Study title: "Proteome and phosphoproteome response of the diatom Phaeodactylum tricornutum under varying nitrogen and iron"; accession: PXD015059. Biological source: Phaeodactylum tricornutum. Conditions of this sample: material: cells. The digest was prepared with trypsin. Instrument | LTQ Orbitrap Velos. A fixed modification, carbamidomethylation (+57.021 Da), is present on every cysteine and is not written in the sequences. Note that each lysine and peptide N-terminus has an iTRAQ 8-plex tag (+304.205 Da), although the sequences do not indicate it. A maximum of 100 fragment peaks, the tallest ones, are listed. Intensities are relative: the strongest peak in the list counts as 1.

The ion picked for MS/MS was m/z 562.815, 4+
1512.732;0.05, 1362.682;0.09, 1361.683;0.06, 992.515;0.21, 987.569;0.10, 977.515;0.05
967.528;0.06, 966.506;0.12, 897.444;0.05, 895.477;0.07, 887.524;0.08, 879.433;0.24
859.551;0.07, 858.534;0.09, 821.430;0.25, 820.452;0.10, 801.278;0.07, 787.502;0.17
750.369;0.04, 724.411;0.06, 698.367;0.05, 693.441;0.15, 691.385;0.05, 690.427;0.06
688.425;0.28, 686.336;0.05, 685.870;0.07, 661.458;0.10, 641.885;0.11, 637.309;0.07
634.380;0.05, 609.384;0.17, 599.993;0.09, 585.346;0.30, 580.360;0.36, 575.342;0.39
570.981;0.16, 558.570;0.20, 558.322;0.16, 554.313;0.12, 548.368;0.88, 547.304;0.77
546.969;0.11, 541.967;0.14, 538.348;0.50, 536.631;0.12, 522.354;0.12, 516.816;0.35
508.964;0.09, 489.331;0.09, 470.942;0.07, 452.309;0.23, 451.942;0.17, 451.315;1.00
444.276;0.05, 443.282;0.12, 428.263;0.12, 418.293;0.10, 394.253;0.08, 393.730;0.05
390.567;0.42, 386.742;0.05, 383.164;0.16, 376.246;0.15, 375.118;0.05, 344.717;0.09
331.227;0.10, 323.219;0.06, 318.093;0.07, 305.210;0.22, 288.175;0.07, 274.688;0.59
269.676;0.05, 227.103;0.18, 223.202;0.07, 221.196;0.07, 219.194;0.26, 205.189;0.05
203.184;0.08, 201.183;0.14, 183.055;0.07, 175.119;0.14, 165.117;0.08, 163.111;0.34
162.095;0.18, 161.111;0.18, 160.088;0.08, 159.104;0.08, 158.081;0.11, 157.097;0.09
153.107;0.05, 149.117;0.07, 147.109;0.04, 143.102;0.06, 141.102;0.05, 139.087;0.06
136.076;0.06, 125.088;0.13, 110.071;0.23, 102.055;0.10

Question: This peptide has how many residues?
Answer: It has 16 residues.

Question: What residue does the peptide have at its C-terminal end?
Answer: Lysine (K).

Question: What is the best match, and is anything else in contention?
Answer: AAQLVAEGSDDPELPK 99%

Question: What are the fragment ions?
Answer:
  102.055 immonium E
  274.688 y2++
  305.210 tag ion
  318.093 internal-SDD
  331.227 y3++
  376.246 b1
  386.742 y4-H2O++
  444.276 y5++
  451.315 y1
  548.368 y2
  558.322 b3-NH3
  575.342 b3
  661.458 y3
  688.425 b4
  787.502 b5
  858.534 b6
  987.569 b7
  1361.683 b11
  1362.682 b11 M+1

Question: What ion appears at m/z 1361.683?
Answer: The annotation at m/z 1361.683 is b11, which stands for the first 11 residues (AAQLVAEGSDD), charge 1+.

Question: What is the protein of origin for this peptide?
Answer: Uncharacterized protein (PTTT1_LOCUS5315, A0A8J9T5T2), residues 78 to 93.